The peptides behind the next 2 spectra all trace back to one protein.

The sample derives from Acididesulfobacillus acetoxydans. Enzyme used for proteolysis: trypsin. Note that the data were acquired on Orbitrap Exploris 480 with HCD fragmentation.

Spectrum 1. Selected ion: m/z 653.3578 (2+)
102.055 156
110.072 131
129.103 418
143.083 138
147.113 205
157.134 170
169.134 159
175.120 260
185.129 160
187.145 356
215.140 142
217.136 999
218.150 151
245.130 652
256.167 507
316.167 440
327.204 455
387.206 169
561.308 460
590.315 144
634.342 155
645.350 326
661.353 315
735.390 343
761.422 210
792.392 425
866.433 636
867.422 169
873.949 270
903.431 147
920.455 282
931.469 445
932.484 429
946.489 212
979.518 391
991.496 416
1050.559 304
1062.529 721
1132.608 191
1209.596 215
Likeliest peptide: AALAIMTTDTVAK (prob. 99%)
Identified fragments:
129.103,y(1)-H2O
143.083,b(2)
147.113,y(1)
218.150,y(2)
256.167,b(3)
327.204,b(4)
634.342,y(6)
735.390,y(7)
866.433,y(8)
979.518,y(9)
1050.559,y(10)

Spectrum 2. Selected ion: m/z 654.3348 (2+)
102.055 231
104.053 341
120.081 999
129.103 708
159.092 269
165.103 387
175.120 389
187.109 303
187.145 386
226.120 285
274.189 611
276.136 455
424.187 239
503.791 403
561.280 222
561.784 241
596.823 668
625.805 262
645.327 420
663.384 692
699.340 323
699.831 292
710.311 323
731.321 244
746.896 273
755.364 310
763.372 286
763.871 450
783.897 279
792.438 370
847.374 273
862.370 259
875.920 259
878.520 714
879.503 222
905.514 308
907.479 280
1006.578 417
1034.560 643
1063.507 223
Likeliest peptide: DGEGASKFLEVR (prob. 99%)
Identified fragments:
102.055,immonium E
120.081,immonium F
175.120,y(1)
274.189,y(2)
503.791,y(9)++
596.823,y(11)++
645.327,p-H2O++
663.384,y(5)
878.520,y(7)
1006.578,y(9)

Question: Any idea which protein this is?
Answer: Arginine biosynthesis bifunctional protein ArgJ (argJ, A0A8S0XAR5).

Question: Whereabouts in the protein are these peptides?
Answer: AALAIMTTDTVAK (217-229), DGEGASKFLEVR (341-352).

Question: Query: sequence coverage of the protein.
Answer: Residues covered: 25; residues in the protein: 470; coverage: 5%.